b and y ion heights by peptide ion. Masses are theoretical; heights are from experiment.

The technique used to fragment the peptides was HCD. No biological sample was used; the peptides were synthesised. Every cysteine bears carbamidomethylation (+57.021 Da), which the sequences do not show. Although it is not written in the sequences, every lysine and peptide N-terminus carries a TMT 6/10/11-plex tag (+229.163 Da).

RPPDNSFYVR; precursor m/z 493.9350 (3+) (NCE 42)
1094.526	10 [y9]
1043.547	5 [b7]
997.474	6 [y8]
900.421	6 [y7]
896.479	3 [b6]
785.394	28 [y6]
695.404	4 [b4]
671.351	17 [y5]
653.343	4 [b9 2+]
603.809	15 [b8 2+]
584.319	19 [y4]
580.377	2 [b3]
547.767	10 [y9 2+]
522.277	42 [b7 2+]
448.743	47 [b6 2+]
437.251	46 [y3]
405.227	15 [b5 2+]
386.271	10 [b1]
348.206	100 [b4 2+]
290.692	7 [b3 2+]
274.187	19 [y2]
242.166	4 [b2 2+]
193.639	7 [b1 2+]
175.119	97 [y1]

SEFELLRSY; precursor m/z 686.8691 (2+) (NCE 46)
1056.536	3 [y8]
948.524	4 [b6]
927.493	6 [y7]
835.440	20 [b5]
780.425	2 [y6]
722.356	100 [b4]
651.382	8 [y5]
593.313	45 [b3]
552.816	2 [b7 2+]
538.298	5 [y4]
446.245	57 [b2]
425.214	7 [y3]
317.202	18 [b1]
269.113	9 [y2]
182.081	14 [y1]

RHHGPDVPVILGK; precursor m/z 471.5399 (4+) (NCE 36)
1224.680	1 [b9]
1028.559	3 [b7]
929.490	5 [b6]
717.411	1 [b4]
669.386	7 [b10 2+]
660.389	1 [b3]
659.465	8 [y4]
612.844	52 [b9 2+]
563.309	43 [b8 2+]
546.381	40 [y3]
523.330	2 [b2]
514.783	57 [b7 2+]
465.249	100 [b6 2+]
433.297	81 [y2]
407.735	1 [b5 2+]
386.271	2 [b1]
376.276	12 [y1]
375.875	1 [b8 3+]
359.209	3 [b4 2+]
330.698	1 [b3 2+]
310.502	4 [b6 3+]
273.694	2 [y3 2+]

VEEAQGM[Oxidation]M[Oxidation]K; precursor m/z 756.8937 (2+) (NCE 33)
1184.549	18 [y8]
1055.506	11 [y7]
990.476	9 [b7]
926.464	29 [y6]
855.427	13 [y5]
843.441	20 [b6]
786.419	55 [b5]
727.368	23 [y4]
670.347	5 [y3]
658.361	63 [b4]
587.324	81 [b3]
523.311	14 [y2]
463.735	4 [y6 2+]
458.281	68 [b2]
376.276	48 [y1]
329.239	100 [b1]

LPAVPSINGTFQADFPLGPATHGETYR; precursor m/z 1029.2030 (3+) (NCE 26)
1640.885	9 [b14]
1560.744	7 [y14]
1445.717	11 [y13]
1372.177	17 [y26 2+]
1326.762	8 [b11]
1298.649	54 [y12]
1238.598	8 [y23 2+]
1201.596	9 [y11]
1179.693	15 [b10]
1088.512	28 [y10]
1078.646	6 [b9]
1032.992	8 [y19 2+]
1031.490	40 [y9]
1021.624	15 [b8]
953.958	10 [y17 2+]
907.581	20 [b7]
880.424	7 [y16 2+]
863.401	6 [y7]
816.394	8 [y15 2+]
794.497	8 [b6]
780.876	8 [y14 2+]
762.353	15 [y6]
723.362	84 [y13 2+]
649.828	84 [y12 2+]
625.294	23 [y5]
610.413	100 [b4]
544.760	28 [y10 2+]
516.249	11 [y9 2+]
511.344	9 [b3]
439.230	9 [y3]
343.254	54 [b1]
338.182	3 [y2]
175.119	7 [y1]

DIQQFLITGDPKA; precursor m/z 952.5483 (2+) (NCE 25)
1446.815	1 [y11]
1360.731	43 [b10]
1318.757	1 [y10]
1190.698	4 [y9]
1188.683	4 [b8]
1087.635	12 [b7]
1043.630	4 [y8]
974.551	9 [b6]
930.546	8 [y7]
908.024	9 [b12 2+]
861.467	6 [b5]
817.462	10 [y6]
716.414	5 [y5]
714.398	6 [b4]
659.393	1 [y4]
586.340	4 [b3]
544.366	100 [y3]
458.281	4 [b2]
345.197	3 [b1]

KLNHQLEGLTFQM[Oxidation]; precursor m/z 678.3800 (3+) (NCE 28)
1079.673	1 [b5]
951.614	2 [b4]
934.543	32 [b12 2+]
870.514	30 [b11 2+]
814.555	2 [b3]
796.980	85 [b10 2+]
746.456	100 [b9 2+]
700.512	1 [b2]
689.914	67 [b8 2+]
661.403	46 [b7 2+]
596.882	31 [b6 2+]
587.428	2 [b1]
542.228	8 [y4]
540.340	30 [b5 2+]
476.311	9 [b4 2+]
441.180	20 [y3]
407.781	1 [b3 2+]
294.112	44 [y2]
166.053	81 [y1]